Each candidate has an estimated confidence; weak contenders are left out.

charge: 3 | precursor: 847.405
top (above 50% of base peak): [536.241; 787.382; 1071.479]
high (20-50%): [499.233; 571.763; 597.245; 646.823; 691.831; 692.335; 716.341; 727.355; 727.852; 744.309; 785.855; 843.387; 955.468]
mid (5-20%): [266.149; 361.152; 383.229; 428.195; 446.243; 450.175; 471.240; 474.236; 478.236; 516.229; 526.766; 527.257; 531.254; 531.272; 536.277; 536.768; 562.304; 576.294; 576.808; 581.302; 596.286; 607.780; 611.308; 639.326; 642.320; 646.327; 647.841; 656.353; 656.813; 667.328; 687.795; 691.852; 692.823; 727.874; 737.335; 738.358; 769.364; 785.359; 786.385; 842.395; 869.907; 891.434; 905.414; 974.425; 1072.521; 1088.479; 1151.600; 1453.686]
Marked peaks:
y3 +DC(+57.02)R: 450.175
y4 +F: 597.245
y5 +F: 744.309
y6 +V: 843.387
b3 +LSC(+57.02): 361.152
b4 +I: 474.236
b5 +G: 531.254
b7 +GQ: 716.341
b8 +A: 787.382
b10 +PA: 955.468
b12 +PV: 1151.600
b15 +C(+57.02)AA: 1453.686
b8-H2O: 769.364
a4: 446.243
PAP internal: 266.149
APVC(+57.02) internal: 428.195
PVC(+57.02)AA internal: 499.233
PAPVC(+57.02)A internal: 596.286
Candidate peptides: {"LSC(+57.02)IGGQAPAPVC(+57.02)AAPM(+15.99)VFFDC(+57.02)R": "85%", "LSC(+57.02)IGGQAPAP(+15.99)VC(+57.02)AAPMVFFDC(+57.02)R": "5%"}
The site of the modification is ambiguous.
PTMs: carbamidomethylation on C3, carbamidomethylation on C13, oxidation on M17 and carbamidomethylation on C22 | Chemical formula: C109H170N30O32S4 | Matched intensity: 32% | Backbone bonds with an ion: 12 of 22 | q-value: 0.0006 | Protein match: Mucin-5AC (MUC5AC, P98088) | Precursor neutral mass: 2539.193 Da

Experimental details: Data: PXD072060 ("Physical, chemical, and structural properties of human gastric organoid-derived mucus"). The study covers Homo sapiens and Sus scrofa domesticus. Digestion was done with trypsin. The instrument in this experiment was Bruker Daltonics timsTOF series.